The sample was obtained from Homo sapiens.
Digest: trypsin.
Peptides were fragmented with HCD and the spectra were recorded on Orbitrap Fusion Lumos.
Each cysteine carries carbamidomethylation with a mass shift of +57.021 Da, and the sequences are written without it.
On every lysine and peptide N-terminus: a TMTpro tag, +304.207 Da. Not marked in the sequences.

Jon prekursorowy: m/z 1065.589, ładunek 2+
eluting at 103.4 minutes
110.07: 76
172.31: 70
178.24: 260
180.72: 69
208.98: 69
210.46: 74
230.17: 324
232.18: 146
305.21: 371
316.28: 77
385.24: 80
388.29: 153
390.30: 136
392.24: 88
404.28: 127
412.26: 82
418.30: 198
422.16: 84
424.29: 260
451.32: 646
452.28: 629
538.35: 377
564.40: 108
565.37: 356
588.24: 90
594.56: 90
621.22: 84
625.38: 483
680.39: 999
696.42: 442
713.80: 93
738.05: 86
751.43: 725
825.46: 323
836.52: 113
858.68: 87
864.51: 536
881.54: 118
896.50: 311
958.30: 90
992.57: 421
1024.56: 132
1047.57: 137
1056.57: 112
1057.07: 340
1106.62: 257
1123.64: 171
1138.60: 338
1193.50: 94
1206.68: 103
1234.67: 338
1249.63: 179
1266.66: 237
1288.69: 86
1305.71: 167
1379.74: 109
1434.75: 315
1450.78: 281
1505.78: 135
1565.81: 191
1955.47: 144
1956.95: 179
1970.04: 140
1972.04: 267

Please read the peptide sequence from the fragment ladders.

Precursor (2+) at m/z 1065.589: neutral mass 2129.163 Da.

The y series goes from the C-terminus, and its starting value is water plus a proton (19.018):
y1 451.32: +432.30 = K(+304.21)
y2 538.35: +87.03 = S
y3 625.38: +87.03 = S
y4 696.42: +71.04 = A
y5 825.46: +129.04 = E
y6 896.50: +71.04 = A
y7 1024.56: +128.06 = Q
y8 1138.60: +114.04 = N
y9 1266.66: +128.06 = Q
y10 1379.74: +113.08 = L/I
y11 1450.78: +71.04 = A
y12 1565.81: +115.03 = D
From the final y ion to the full peptide (MH+): 564.36 = a gap (could be F + L/I, after taking off the terminal +304.21, in either order)

b ladder from the N-terminus, baseline proton = 1.007:
b1 452.28: +451.27 = F with the terminal +304.21
b2 565.37: +113.09 = L/I
b3 680.39: +115.02 = D
b4 751.43: +71.04 = A
b5 864.51: +113.08 = L/I
b6 992.57: +128.06 = Q
b7 1106.62: +114.05 = N
b8 1234.67: +128.05 = Q
b9 1305.71: +71.04 = A
b10 1434.75: +129.04 = E
b11 1505.78: +71.03 = A
Delta mass, final b ion to full peptide (MH+ minus water): 606.38 = unidentified residues

Match: FLDALQNQAEASSK, calculated mass 2129.161 Da. Telling L from I takes more than these masses.

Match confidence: firm
Assigned peaks: 305.21 is whole tag, 424.29 is a1, 451.32 is y1, 452.28 is b1, 538.35 is y2, 565.37 is b2, 625.38 is y3, 680.39 is b3, 696.42 is y4, 751.43 is b4, 825.46 is y5, 836.52 is a5, 864.51 is b5, 896.50 is y6, 992.57 is b6, 1024.56 is y7, 1056.57 is parent-H2O 2+, 1057.07 is parent-NH3 2+, 1106.62 is b7, 1138.60 is y8, 1206.68 is a8, 1234.67 is b8, 1249.63 is y9-NH3, 1266.66 is y9, 1288.69 is b9-NH3, 1305.71 is b9, 1379.74 is y10, 1434.75 is b10, 1450.78 is y11, 1505.78 is b11, 1565.81 is y12